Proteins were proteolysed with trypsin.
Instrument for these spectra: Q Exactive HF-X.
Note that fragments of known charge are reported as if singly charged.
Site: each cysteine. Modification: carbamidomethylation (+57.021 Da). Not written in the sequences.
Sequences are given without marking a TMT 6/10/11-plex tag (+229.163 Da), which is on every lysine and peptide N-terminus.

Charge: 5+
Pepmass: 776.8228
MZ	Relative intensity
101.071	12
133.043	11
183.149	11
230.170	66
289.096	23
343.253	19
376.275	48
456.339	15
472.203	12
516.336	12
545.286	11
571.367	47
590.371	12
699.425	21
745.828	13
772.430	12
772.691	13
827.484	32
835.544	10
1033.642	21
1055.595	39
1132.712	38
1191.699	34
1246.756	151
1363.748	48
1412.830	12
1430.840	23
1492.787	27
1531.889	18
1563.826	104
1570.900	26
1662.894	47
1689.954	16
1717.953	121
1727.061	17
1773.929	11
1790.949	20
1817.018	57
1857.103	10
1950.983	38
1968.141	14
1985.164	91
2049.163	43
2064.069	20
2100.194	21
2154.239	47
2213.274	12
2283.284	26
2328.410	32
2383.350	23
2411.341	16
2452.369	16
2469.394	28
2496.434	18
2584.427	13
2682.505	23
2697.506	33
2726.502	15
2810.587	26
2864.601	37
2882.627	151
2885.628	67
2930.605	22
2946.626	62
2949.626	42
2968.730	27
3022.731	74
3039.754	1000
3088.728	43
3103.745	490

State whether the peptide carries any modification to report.
The answer is no.

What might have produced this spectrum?
KTFPTVNPSTGEVICQVAEGDKEDVDK
Assignment confidence: very strong, 99%

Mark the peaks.
101.071 (immonium Q); 133.043 (immonium C(cam)); 230.170 (tag ion); 376.275 (y1); 472.203 (internal-PSTGE); 590.371 (y3); 835.544 (b3); 1033.642 (b5); 1132.712 (b6); 1191.699 (y6); 1246.756 (b7); 1363.748 (y8); 1412.830 (b9-H2O); 1430.840 (b9); 1492.787 (y9); 1531.889 (b10); 1563.826 (y10); 1570.900 (b11-H2O); 1662.894 (y11); 1689.954 (a12); 1717.953 (b12); 1773.929 (y12-NH3); 1790.949 (y12); 1817.018 (b13); 1950.983 (y13); 2064.069 (y14)